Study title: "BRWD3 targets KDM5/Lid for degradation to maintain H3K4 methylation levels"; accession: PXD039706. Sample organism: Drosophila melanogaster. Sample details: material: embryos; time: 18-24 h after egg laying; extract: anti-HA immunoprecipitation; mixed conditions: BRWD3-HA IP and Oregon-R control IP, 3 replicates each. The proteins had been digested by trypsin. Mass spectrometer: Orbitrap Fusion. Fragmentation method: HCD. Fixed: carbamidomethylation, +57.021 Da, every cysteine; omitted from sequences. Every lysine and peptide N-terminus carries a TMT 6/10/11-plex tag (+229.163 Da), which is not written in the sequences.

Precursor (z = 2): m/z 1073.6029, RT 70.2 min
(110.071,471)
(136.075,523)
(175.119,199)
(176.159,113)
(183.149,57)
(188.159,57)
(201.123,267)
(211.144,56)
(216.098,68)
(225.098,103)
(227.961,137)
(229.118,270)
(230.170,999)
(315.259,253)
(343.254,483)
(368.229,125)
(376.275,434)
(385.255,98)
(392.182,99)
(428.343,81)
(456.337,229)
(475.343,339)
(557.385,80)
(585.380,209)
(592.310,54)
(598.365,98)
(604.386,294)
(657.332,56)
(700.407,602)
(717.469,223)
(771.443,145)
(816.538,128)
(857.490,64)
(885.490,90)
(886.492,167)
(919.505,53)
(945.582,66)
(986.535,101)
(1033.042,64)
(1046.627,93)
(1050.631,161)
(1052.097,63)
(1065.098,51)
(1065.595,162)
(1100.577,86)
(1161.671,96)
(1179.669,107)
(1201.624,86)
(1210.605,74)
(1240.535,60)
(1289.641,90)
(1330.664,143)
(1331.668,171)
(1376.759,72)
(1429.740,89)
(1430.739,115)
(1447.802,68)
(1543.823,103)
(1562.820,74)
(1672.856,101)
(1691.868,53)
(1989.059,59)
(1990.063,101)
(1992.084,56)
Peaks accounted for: y1 +K at 376.275, y2 +V at 475.343, y3 +E at 604.386, y4 +I at 717.469, y5 +V at 816.538, y6 +E at 945.582, y7 +T at 1046.627, b1 +L at 343.254, b2 +L at 456.337, b3 +E at 585.380, b4 +D at 700.407, b5 +A at 771.443, b6 +N at 885.490, b7 +T at 986.535, b8 +N at 1100.577, b9 +T at 1201.624, b10 +E at 1330.664, b11 +V at 1429.740, y12-H2O at 1543.823, y13-H2O at 1672.856, a1 at 315.259, a2 at 428.343, a3 at 557.385, a6 at 857.490, parent-NH3^2 at 1065.098, int(EV-CO) at 201.123, int(NT) at 216.098, int(EV) at 229.118, intact tag at 230.170, b10+i at 1331.668, b11+i at 1430.739
Suggested sequence: LLEDANTNTEVIEVK (prob. 99%)
Mods: only the fixed ones
Chemical formula: C88[13C]8H162N20[15N]2O32
Calculated monoisotopic mass: 2145.1935 Da
Error: -1.0 ppm
Bonds covered: 14 of 14
Protein: DE-cadherin (shg, Q24298)
Taxon: Drosophila melanogaster
Stretches of unproven order: none